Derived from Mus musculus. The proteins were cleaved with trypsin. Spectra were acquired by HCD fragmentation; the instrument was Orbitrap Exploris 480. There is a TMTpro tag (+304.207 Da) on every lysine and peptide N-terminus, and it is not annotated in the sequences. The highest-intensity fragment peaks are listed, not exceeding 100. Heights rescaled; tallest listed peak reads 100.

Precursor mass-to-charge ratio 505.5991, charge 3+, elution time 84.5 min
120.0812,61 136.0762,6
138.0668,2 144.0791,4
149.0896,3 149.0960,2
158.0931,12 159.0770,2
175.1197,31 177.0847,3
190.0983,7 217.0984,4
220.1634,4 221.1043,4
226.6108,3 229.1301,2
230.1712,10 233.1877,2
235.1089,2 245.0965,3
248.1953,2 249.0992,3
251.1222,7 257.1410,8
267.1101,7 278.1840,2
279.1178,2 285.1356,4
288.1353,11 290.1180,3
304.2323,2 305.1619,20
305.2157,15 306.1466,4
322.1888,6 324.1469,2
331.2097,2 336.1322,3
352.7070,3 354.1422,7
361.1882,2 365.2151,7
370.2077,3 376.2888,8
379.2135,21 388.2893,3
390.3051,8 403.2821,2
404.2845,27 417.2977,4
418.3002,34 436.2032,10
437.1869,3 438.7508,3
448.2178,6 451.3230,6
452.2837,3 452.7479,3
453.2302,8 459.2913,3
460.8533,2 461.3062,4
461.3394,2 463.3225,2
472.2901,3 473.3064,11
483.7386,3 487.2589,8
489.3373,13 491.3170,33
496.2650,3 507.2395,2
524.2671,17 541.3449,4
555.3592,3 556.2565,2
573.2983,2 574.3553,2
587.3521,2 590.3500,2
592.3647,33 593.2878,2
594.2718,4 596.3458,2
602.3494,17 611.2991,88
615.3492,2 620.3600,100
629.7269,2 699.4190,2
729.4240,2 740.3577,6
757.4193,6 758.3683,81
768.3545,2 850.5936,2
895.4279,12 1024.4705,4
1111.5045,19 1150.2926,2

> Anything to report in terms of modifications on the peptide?
No, none to report.

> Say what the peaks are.
120.08 imm(F)
158.09 y1-NH3
159.08 internal SA
175.12 y1
217.10 internal FS-H2O
235.11 internal FS
249.10 internal EH-H2O
251.12 internal MF-CO
257.14 internal HF-CO
267.11 internal EH
279.12 internal MF
285.14 internal HF
288.14 internal FSA-H2O
290.12 internal SAM
305.16 y2-NH3
305.22 cleaved tag
306.15 internal FSA
322.19 y2
336.13 internal SEH-H2O
354.14 internal SEH
370.21 b4-H2O^2+
376.29 a1
379.21 b4^2+
404.28 b1
436.20 y3-NH3
437.19 internal FSAM
448.22 y7^2+
452.75 b5^2+
453.23 y3
463.32 a2
473.31 b2-H2O
487.26 b6-H2O^2+
491.32 b2
496.27 b6^2+
507.24 y4-NH3
524.27 y4
556.26 y9^2+
592.36 a3
593.29 y5-H2O
594.27 y5-NH3
602.35 b3-H2O
611.30 y5
620.36 b3
729.42 a4
740.36 y6-H2O
757.42 b4
758.37 y6
895.43 y7
1024.47 y8
1111.50 y9

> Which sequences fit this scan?
1. VSEHFSAMFR (prob. 0.99)

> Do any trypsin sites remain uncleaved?
None were missed.

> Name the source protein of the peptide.
Tubulin beta-1 chain (Tubb1, A2AQ07), residues 381 to 390.

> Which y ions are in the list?
y1, y2, y3, y4, y5, y6, y7, y8 and y9.